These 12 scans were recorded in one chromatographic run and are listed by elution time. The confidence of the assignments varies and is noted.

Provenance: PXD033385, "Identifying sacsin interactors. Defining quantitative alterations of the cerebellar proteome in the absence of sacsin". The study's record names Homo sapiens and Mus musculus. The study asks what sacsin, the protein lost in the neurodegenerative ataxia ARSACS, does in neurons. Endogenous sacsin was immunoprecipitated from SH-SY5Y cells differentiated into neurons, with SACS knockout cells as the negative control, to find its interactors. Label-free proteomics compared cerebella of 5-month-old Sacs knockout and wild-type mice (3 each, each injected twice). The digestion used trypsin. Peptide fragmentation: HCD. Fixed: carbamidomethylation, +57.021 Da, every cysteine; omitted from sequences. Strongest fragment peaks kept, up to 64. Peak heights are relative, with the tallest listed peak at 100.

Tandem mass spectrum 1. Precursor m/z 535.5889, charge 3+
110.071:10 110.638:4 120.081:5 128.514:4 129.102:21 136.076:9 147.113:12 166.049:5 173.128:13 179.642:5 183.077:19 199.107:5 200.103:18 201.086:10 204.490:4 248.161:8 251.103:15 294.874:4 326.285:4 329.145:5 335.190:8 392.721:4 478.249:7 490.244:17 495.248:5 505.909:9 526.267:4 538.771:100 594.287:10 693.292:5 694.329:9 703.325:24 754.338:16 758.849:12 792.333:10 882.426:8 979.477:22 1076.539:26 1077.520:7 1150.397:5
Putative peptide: AQEAEPPKSEESFR - high
PTMs: none; Matched intensity: 62%; Measured neutral mass: 1603.745 Da
Fragment assignments:
120.081 immonium F
183.077 b2-NH3
200.103 b2
201.086 EA internal
329.145 b3
490.244 y8++
538.771 y9++
594.287 y10-H2O++
694.329 y12-H2O++
703.325 y12++
754.338 y6
758.849 y13-NH3++
882.426 y7
979.477 y8
1076.539 y9

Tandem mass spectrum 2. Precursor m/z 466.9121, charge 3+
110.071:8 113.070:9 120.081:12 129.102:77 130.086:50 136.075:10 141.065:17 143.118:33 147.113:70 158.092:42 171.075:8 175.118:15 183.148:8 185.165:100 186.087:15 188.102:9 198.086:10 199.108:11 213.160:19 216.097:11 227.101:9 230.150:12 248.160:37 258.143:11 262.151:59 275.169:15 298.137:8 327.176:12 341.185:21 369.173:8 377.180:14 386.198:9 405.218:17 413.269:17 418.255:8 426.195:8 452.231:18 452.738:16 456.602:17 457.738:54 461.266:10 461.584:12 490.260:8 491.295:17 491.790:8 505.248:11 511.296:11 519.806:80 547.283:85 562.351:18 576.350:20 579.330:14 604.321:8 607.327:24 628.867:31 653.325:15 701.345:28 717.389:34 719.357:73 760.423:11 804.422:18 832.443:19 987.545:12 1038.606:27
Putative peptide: NAPENLDEQIKK - high
PTMs: none; Matched intensity: 21%; Measured neutral mass: 1397.714 Da
Fragment assignments:
129.102 y1-H2O
130.086 y1-NH3
147.113 y1
158.092 a2
186.087 b2
405.218 y10+++
607.327 y10++
760.423 y6
987.545 y8

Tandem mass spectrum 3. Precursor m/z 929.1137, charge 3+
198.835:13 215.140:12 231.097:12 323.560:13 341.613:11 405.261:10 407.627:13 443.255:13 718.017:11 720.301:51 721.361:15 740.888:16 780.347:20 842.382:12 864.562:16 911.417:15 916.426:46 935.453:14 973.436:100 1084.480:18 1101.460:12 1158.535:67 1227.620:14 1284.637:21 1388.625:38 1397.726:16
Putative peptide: LTVENSPKQETGITEGQGPVGEEEEK - high
PTMs: none; Matched intensity: 73%; Measured neutral mass: 2784.319 Da
Fragment assignments:
215.140 b2
231.097 ET internal
443.255 b4
720.301 y6
740.888 b14-H2O++
916.426 y8
935.453 b18++
973.436 y9
1084.480 y10-NH3
1158.535 y11
1227.620 b11
1284.637 b12
1388.625 y13
1397.726 b13

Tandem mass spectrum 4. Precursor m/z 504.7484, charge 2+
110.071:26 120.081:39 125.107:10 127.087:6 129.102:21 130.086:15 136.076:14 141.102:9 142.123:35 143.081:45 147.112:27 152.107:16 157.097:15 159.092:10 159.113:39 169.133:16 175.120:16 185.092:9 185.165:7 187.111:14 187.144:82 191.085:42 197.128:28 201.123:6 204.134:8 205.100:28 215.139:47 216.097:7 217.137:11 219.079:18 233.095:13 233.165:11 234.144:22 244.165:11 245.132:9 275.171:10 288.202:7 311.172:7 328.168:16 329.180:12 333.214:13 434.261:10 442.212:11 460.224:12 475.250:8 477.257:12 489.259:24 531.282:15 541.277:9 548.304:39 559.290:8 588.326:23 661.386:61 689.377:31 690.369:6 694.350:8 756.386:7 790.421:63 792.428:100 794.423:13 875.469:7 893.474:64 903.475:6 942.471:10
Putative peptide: SMTTVWQR - very high
PTMs: none; Matched intensity: 17%; Measured neutral mass: 1007.482 Da
Fragment assignments:
159.092 immonium W
175.120 y1
191.085 a2
219.079 b2
489.259 y3
588.326 y4
689.377 y5
790.421 y6
Another precursor seems to contribute: LTMLNTVSK (2+), giving y1 147.112, b2 215.139, y2 234.144, y3 333.214, y4 434.261, y5 548.304, y6 661.386, y7 792.428, y8 893.474

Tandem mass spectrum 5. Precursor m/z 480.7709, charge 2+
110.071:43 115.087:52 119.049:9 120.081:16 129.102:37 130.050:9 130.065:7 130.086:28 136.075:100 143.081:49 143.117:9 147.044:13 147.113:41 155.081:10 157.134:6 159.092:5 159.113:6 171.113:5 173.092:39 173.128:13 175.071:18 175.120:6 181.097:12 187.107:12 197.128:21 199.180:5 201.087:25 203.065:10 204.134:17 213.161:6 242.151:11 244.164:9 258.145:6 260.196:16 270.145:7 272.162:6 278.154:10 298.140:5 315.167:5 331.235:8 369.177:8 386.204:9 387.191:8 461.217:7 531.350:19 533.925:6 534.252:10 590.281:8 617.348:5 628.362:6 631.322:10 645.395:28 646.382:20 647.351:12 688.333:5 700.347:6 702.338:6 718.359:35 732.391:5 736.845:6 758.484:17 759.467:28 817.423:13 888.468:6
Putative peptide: DSLNSIALK - very high
PTMs: none; Matched intensity: 23%; Measured neutral mass: 959.527 Da
Fragment assignments:
129.102 y1-H2O
130.086 y1-NH3
147.113 y1
175.071 a2
203.065 b2
260.196 y2
298.140 b3-H2O
331.235 y3
531.350 y5
628.362 y6-NH3
645.395 y6
758.484 y7

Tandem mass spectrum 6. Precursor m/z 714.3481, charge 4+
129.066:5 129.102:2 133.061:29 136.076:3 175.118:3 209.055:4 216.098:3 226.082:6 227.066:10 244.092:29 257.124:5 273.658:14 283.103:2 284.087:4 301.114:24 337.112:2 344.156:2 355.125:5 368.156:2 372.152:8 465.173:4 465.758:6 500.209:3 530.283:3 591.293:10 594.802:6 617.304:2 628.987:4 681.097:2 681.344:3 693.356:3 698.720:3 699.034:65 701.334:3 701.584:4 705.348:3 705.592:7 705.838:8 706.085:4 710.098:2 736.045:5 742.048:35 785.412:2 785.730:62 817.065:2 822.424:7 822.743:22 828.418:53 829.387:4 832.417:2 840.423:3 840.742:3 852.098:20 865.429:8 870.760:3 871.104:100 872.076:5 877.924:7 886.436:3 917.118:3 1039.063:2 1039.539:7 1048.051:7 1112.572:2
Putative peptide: DQGAQMEPLLPTRNDEEAVVDRGGTR - very high
PTMs: none; Matched intensity: 77%; Measured neutral mass: 2853.363 Da
Fragment assignments:
129.066 GA internal
175.118 y1
216.098 a2
226.082 b2-H2O
227.066 b2-NH3
244.092 b2
257.124 QGA internal
273.658 y5++
283.103 b3-H2O
284.087 b3-NH3
301.114 b3
344.156 a4
355.125 b4-NH3
372.152 b4
465.758 y9++
500.209 b5
530.283 y10++
591.293 y16+++
594.802 y11++
628.987 y17+++
699.034 y19+++
710.098 prec-NH3++++
742.048 y20+++
785.730 y21+++
828.418 y22+++
829.387 y15-NH3++
852.098 y23+++
871.104 y24+++
877.924 y16-NH3++
886.436 y16++
1039.539 y19-NH3++
1048.051 y19++
1112.572 y20++

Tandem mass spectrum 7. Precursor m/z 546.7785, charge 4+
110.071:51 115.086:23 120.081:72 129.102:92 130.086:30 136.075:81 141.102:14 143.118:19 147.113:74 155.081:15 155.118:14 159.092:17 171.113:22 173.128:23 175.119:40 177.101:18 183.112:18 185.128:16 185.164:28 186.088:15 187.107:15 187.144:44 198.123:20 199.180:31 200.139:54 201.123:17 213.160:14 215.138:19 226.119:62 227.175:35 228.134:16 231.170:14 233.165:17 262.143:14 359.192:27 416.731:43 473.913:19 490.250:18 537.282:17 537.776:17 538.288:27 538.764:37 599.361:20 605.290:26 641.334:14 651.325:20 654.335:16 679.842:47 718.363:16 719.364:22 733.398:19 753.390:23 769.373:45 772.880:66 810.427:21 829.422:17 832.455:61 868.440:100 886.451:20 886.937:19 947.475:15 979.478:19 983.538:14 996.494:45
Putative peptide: NLGQNLWGPHRYGCLSGVR - high
PTMs: only the fixed ones; Matched intensity: 25%; Measured neutral mass: 2183.085 Da
Fragment assignments:
110.071 immonium H
136.075 immonium Y
159.092 immonium W
175.119 y1
200.139 a2
228.134 b2
651.325 y11++
679.842 y12++
772.880 y13++
829.422 y14++
886.451 y15++
996.494 b18-H2O++

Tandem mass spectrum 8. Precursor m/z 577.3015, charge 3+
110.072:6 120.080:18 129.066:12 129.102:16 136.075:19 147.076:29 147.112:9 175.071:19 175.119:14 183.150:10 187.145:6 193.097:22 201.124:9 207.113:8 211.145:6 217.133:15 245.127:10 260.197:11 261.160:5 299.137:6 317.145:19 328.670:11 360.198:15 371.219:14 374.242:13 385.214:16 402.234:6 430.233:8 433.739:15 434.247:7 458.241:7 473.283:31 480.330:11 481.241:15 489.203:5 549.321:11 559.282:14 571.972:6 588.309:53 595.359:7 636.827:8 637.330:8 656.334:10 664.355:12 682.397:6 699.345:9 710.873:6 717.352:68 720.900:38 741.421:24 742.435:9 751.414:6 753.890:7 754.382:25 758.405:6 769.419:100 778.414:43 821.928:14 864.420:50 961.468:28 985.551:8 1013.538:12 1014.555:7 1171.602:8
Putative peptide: SSDIRPLPFEDLNAR - very high
PTMs: none; Matched intensity: 70%; Measured neutral mass: 1728.883 Da
Fragment assignments:
120.080 immonium F
147.076 a2
175.071 b2
175.119 y1
183.150 PL-CO internal
211.145 PL internal
217.133 PF-CO internal
245.127 PF internal
328.670 b6++
360.198 y3
385.214 b7++
433.739 b8++
473.283 y4
480.330 IRPL internal
481.241 y8++
559.282 b5
588.309 y5
656.334 b6
664.355 y11++
699.345 y6-H2O
717.352 y6
720.900 y12++
741.421 a7
751.414 b7-H2O
769.419 b7
778.414 y13++
821.928 y14++
864.420 y7
961.468 y8
985.551 a9
1013.538 b9
1171.602 y10

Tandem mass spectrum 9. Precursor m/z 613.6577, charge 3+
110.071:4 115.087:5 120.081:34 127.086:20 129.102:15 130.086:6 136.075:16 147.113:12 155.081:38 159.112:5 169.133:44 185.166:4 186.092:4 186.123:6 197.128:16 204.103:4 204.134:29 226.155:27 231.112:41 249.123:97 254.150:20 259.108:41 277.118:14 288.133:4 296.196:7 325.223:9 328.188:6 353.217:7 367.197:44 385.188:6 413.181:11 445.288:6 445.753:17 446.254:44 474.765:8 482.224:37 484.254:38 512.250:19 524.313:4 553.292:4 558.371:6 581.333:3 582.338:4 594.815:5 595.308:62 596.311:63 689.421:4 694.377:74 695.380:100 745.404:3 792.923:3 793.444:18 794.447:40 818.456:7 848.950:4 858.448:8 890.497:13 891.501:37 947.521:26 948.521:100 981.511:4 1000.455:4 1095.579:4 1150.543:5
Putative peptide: AAISRDPFYEMLAARK - high
PTMs: none; Matched intensity: 14%; Measured neutral mass: 1837.951 Da
Fragment assignments:
115.087 a2
120.081 immonium F
129.102 y1-H2O
130.086 y1-NH3
136.075 immonium Y
147.113 y1
445.288 y4
558.371 y5
596.311 b6-H2O
818.456 y7
848.950 y14++
858.448 b8
981.511 y8
1150.543 b10

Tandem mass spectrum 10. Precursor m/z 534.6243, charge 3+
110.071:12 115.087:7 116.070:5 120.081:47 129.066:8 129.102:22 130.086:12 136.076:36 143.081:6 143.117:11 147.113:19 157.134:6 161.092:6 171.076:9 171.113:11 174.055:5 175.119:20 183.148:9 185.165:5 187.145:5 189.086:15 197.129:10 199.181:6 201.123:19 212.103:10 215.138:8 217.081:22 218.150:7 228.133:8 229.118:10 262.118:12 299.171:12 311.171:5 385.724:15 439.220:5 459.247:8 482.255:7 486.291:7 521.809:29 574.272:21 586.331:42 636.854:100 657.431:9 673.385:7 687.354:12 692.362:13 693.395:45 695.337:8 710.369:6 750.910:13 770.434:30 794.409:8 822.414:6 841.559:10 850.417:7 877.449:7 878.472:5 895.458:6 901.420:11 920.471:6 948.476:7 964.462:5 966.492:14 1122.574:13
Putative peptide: TDITEAALGALRQSR - very high
PTMs: none; Matched intensity: 33%; Measured neutral mass: 1600.851 Da
Fragment assignments:
175.119 y1
189.086 a2
217.081 b2
486.291 y9++
521.809 y10++
586.331 y11++
636.854 y12++
693.395 y13++
750.910 y14++

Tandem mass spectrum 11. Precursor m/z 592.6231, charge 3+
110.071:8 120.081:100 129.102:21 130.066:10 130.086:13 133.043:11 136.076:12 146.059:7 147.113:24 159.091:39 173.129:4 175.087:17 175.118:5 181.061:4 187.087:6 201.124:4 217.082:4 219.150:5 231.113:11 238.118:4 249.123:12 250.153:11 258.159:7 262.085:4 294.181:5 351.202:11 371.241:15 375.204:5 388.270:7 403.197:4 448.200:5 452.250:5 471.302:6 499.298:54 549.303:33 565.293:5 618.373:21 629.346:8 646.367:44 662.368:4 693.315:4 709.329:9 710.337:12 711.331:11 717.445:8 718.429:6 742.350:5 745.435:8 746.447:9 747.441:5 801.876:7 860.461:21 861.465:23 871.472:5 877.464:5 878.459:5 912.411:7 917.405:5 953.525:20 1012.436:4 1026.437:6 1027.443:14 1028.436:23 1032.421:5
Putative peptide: EFWVNM(ox)PNLMTHLK - low
Measured neutral mass: 1774.847 Da
Fragment assignments:
110.071 immonium H
120.081 immonium F
129.102 y1-H2O
130.086 y1-NH3
147.113 y1
159.091 immonium W
249.123 a2
629.346 y5
953.525 y8

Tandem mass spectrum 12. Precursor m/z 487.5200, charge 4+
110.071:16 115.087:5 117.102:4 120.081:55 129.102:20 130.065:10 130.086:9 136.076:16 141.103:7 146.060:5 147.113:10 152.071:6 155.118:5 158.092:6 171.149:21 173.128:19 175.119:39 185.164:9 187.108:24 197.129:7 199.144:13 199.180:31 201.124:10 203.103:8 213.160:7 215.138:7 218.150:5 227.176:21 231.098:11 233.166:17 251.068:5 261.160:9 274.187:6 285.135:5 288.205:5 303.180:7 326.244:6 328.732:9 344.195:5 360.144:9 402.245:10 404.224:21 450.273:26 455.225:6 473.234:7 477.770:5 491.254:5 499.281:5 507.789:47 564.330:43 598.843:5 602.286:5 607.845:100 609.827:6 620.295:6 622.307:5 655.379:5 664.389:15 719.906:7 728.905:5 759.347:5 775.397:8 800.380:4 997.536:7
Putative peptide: FLTEELSLDQDRIVIR - very high
PTMs: none; Matched intensity: 61%; Measured neutral mass: 1946.051 Da
Fragment assignments:
120.081 immonium F
158.092 y1-NH3
173.128 LS-CO internal
175.119 y1
185.164 IV-CO internal
197.129 LT-H2O internal
201.124 LS internal
203.103 TE-CO internal
213.160 IV internal
215.138 LT internal
231.098 TE internal
233.166 a2
261.160 b2
288.205 y2
326.244 IVI internal
328.732 y5++
344.195 b3-H2O
450.273 y7++
473.234 b4-H2O
491.254 b4
499.281 y8-NH3++
507.789 y8++
564.330 y9++
598.843 y10-H2O++
602.286 b5-H2O
607.845 y10++
620.295 b5
655.379 y11-H2O++
664.389 y11++
719.906 y12-H2O++
728.905 y12++
997.536 y8-NH3